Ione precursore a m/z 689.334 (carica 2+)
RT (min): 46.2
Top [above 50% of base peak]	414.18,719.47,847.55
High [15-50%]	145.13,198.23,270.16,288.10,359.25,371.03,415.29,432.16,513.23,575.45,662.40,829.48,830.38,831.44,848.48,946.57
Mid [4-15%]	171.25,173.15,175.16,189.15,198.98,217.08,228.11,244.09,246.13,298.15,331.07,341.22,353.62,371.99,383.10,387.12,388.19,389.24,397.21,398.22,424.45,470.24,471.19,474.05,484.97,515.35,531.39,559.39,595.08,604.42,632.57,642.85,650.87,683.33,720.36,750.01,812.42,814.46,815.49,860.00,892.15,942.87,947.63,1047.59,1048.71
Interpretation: (carb)-TADTVQGSTDLAR
Assignment confidence: 90%
Also possible: -
Mods: carbamylation on the N-terminus; Intensity explained: 66%; Bonds covered: 10 of 12; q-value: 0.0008; Order not shown by the fragments: A2-D3, T9-D10
Peak assignments:
145.13	b1
175.16	y1
198.23	b2-H2O
228.11	y2-H2O
246.13	y2
331.07	b3
341.22	y3-H2O
359.25	y3
414.18	b4-H2O
415.29	b4-H2O M+1
424.45	y8^2
432.16	b4
513.23	b5-H2O
531.39	b5
575.45	y5
662.40	y6
719.47	y7
720.36	y7 M+1
829.48	y8-H2O
847.55	y8
848.48	y8 M+1
946.57	y9
947.63	y9 M+1
1047.59	y10
1048.71	y10 M+1

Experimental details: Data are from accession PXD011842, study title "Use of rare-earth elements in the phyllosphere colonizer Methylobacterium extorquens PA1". Species: Methylorubrum extorquens PA1. The sample: strain: PA1; material: bacterial cells; setting: in planta (Arabidopsis thaliana phyllosphere). Protease for the digest: trypsin. MS2 spectra: HCD, acquired on Orbitrap Fusion. MS2 resolution: low (0.5 m/z tolerance).